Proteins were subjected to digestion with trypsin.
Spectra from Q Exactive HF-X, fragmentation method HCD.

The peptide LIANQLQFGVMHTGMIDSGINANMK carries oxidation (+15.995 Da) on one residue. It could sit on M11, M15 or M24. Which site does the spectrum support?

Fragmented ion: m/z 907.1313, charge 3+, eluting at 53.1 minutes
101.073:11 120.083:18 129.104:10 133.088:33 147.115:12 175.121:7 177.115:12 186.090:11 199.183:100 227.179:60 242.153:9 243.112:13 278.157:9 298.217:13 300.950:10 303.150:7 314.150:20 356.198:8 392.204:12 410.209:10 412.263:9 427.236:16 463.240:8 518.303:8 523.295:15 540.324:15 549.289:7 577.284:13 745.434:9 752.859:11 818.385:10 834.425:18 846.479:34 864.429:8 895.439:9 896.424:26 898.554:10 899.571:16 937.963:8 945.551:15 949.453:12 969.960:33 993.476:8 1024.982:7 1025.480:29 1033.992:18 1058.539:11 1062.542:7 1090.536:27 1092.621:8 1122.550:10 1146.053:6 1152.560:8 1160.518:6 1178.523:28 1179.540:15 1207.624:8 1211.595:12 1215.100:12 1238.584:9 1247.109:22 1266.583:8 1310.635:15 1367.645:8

The answer is M15, corresponding to LIANQLQFGVMHTGM[Oxidation]IDSGINANMK. M15 accounts for y14(2+) at 752.859 and y13 at 1367.645, which M11 cannot do. M15 fits y5 at 577.284, y8 at 834.425 and y9 at 949.453; the alternative, M24, fails to.

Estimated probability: 99%
Peak labels: a2 at 199.183, b2 at 227.179, y18(2+) at 969.960, y19-NH3(2+) at 1025.480, y20(2+) at 1090.536, y17(2+) at 896.424, y23(2+) at 1247.109, int(ANQ) at 314.150, y19(2+) at 1033.992, y8 at 834.425, Imm-F at 120.083, int(IANQ) at 427.236, b5-NH3 at 523.295, b5 at 540.324, int(NQ) at 243.112, y5 at 577.284, b3 at 298.217, y1 at 147.115, y9 at 949.453, y23-CH4SO(2+) at 1215.100, y22(2+) at 1211.595, y3 at 392.204, y14(2+) at 752.859, y20-CH4SO(2+) at 1058.539, int(AN) at 186.090, Imm-Q at 101.073, y1-H2O at 129.104, y15(2+) at 818.385, y23-NH3(2+) at 1238.584, y2 at 278.157, b4 at 412.263, int(QL) at 242.153, y4 at 463.240, y18-CH4SO(2+) at 937.963, y17-CH4SO(2+) at 864.429, y13 at 1367.645, int(NQL) at 356.198, y19-H2O(2+) at 1024.982, y10 at 1062.542, y21-NH3(2+) at 1146.053